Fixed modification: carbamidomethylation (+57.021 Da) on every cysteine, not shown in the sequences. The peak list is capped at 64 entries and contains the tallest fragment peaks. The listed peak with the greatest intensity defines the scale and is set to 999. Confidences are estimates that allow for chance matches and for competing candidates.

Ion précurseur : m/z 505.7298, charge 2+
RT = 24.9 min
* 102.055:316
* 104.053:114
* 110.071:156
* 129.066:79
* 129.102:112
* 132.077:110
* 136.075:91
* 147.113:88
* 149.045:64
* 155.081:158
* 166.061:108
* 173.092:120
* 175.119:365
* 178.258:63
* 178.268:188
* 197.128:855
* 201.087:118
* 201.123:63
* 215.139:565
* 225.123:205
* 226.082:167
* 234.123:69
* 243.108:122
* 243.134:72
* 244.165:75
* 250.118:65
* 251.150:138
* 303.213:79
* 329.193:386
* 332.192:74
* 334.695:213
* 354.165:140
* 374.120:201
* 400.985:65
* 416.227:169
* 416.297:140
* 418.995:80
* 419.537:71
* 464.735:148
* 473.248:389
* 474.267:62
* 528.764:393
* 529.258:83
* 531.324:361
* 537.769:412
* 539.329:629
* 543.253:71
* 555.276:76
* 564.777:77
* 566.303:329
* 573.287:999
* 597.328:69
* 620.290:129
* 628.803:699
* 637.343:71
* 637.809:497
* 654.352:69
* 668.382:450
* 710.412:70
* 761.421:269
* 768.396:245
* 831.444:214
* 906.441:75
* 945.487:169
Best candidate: (pyro)-QMMAPHNAK 0.90
Modified residues: cyclisation to pyroglutamate on the N-terminus
Formula: C42H67N13O12S2
Theoretical neutral mass: 1009.4474 Da
Mass error: -2.3 ppm
Share of listed intensity explained: 9%
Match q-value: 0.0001
Source protein: ATP synthase subunit a (ATP6, K9MVJ5)
Location: 56-64
Observed mass: 1009.445 Da
Stretches of unproven order: Q1-M3, P5-H6, N7-A8
Peaks accounted for:
y5 566.303
b3 374.120
imm(H) 110.071
imm(M) 104.053
y1-H2O 129.102
y1 147.113
y3 332.192
y6 637.343
y2-NH3 201.123
Likely also present: ELEAENYHDIKR, 3+, precursor 506.25. Ions: y1 175.119, b2 243.134, y2 303.213, y3 416.297, y4 531.324, y5 668.382, y6 831.444, y7 945.487

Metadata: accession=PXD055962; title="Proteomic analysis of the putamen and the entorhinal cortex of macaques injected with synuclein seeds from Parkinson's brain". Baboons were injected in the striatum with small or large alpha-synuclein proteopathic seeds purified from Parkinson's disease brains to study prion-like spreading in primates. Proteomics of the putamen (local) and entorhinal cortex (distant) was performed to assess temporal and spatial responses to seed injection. Sample details: organism: Papio (baboon). Proteolysis: trypsin. Fragmentation by HCD; spectra measured on Orbitrap Fusion Lumos.